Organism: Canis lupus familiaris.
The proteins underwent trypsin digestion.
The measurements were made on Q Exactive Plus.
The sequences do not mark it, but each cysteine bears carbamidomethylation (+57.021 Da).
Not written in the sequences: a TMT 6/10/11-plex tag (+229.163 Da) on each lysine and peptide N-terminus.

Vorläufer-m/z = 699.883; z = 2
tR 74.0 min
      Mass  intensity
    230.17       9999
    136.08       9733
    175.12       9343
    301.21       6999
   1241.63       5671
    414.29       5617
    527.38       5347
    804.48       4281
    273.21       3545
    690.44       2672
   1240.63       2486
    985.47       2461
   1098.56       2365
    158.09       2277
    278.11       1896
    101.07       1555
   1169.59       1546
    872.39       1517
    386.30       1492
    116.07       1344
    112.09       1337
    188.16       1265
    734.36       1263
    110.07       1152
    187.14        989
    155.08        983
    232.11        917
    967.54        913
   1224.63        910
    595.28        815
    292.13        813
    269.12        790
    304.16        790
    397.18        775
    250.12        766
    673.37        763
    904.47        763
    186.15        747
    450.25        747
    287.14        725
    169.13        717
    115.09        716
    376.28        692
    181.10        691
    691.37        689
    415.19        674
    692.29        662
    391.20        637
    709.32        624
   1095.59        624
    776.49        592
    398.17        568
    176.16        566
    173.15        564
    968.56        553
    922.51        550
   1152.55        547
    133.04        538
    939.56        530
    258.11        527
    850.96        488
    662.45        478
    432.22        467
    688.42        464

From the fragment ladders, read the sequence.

The precursor at m/z 699.883 with charge 2+ has a neutral mass of 1397.751 Da.

With water plus a proton (19.018) as the starting point, the y ladder from the C-terminus reads:
y1 175.12: +156.10 = R
y2 304.16: +129.04 = E
y3 432.22: +128.06 = Q
y4 595.28: +163.06 = Y
y5 709.32: +114.04 = N
y6 872.39: +163.07 = Y
y7 985.47: +113.08 = L/I
y8 1098.56: +113.09 = L/I
Delta (MH+ - last y): 300.20 = A with the terminal +229.16

b series, read from the N-terminus, starting from a proton (1.007):
b1 301.21: +300.20 = A with the terminal +229.16
b2 414.29: +113.08 = L/I
b3 527.38: +113.09 = L/I
b4 690.44: +163.06 = Y
b5 804.48: +114.04 = N
b6 967.54: +163.06 = Y
Subtract the last b ion from the whole peptide (MH+, less water): 413.21 = residues not identified by this step

Answer: the peptide is AILYNYQER, with calculated mass 1397.751 Da. The mass differences alone cannot distinguish L from I.

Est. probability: 99%
Interpreted peaks:
- 175.12: y1
- 304.16: y2
- 432.22: y3
- 595.28: y4
- 709.32: y5
- 872.39: y6
- 985.47: y7
- 1098.56: y8
- 301.21: b1
- 414.29: b2
- 527.38: b3
- 690.44: b4
- 804.48: b5
- 967.54: b6
- 158.09: y1-NH3
- 287.14: y2-NH3
- 415.19: y3-NH3
- 273.21: a1
- 386.30: a2
- 662.45: a4
- 776.49: a5
- 691.37: precursor-NH3++
- 250.12: int. YN-CO
- 258.11: int. QE
- 278.11: int. YN
- 292.13: int. YQ
- 391.20: int. LYN
- 101.07: imm. Q
- 112.09: imm. R-NH3
- 136.08: imm. Y
- 230.17: cleaved tag